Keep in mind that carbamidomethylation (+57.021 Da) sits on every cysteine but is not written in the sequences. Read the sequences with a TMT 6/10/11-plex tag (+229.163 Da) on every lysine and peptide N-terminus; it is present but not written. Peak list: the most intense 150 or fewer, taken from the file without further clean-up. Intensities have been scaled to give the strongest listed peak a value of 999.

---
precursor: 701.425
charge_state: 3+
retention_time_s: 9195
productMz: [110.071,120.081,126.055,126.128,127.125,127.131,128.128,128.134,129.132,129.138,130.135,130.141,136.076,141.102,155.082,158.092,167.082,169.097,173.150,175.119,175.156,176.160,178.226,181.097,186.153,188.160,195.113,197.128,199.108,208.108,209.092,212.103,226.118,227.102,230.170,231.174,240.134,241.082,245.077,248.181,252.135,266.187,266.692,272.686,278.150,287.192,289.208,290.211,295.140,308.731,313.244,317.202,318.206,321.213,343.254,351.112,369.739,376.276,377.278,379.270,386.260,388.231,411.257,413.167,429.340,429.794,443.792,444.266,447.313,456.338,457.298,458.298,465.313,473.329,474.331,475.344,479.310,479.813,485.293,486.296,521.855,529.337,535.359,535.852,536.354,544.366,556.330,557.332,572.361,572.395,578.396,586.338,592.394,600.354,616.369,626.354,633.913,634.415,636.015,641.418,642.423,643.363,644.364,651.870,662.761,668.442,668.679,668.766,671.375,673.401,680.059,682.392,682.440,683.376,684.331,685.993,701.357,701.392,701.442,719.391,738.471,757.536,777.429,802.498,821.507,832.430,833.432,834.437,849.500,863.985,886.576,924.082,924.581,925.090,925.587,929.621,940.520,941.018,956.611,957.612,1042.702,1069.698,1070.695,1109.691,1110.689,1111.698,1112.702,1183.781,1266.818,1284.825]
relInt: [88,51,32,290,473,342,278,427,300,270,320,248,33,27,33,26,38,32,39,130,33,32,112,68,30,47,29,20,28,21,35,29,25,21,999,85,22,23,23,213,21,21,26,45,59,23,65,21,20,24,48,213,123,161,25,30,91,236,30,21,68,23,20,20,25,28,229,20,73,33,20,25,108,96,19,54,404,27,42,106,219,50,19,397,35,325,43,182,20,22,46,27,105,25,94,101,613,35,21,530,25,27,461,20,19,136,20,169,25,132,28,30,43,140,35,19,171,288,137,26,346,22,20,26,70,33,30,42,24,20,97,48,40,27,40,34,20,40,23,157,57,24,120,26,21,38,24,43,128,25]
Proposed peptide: GKLEAIIT(ph)PPPAK
Estimated probability: 0.99
Not ruled out: n/a
Chemical formula: C86[13C]12H168N18[15N]3O26P
Theoretical neutral mass: 2101.2521 Da
Intensity explained: 60%
Cleavages seen: 11 of 12
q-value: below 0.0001
Source protein: Core histone macro-H2A.1 (Macroh2a1, Q9QZQ8)
Position in protein: 122-134
Measured neutral mass: 2101.253 Da
Ion assignments: 376.276 = y_1; 447.313 = y_2; 544.366 = y_3; 272.686 = y_3++; 641.418 = y_4; 321.213 = y_4++; 738.471 = y_5; 369.739 = y_5++; 287.192 = b_1; 757.536 = b_3; 379.270 = b_3++; 886.576 = b_4; 443.792 = b_4++; 957.612 = b_5; 479.310 = b_5++; 1070.695 = b_6; 535.852 = b_6++; 1183.781 = b_7; 592.394 = b_7++; 821.507 = y_6-H3PO4; 411.257 = y_6-H3PO4++; 1266.818 = b_8-H3PO4; 633.913 = b_8-H3PO4++; 682.440 = b_9-H3PO4++; 929.621 = a_5; 1042.702 = a_6; 668.766 = parent-H3PO4+++; 141.102 = int PA-CO; 169.097 = int PA; 195.113 = int PP; 230.170 = whole tag; 126.128 = reporter ion; 127.125 = reporter ion; 127.131 = reporter ion; 128.128 = reporter ion; 128.134 = reporter ion; 129.132 = reporter ion; 129.138 = reporter ion; 130.135 = reporter ion; 130.141 = reporter ion; 231.174 = whole tag iso1; 377.278 = y_1 iso1; 479.813 = b_5++ iso1; 536.354 = b_6++ iso1; 634.415 = b_8-H3PO4++ iso1; 642.423 = y_4 iso1

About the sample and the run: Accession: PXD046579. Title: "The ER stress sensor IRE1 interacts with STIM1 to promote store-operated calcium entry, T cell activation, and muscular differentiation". In terms of species, the sample is from Mus musculus. Sample conditions: strain: mouse embryonic fibroblasts; material: cells; medium: 25 mM glucose medium; extract: Fe-NTA phosphopeptide enrichment; mixed genotypes: IRE1 knockout and IRE1 knockout with IRE1-HA re-expression. Protease used: trypsin. Precursors were fragmented using HCD; instrument: Orbitrap Fusion Lumos.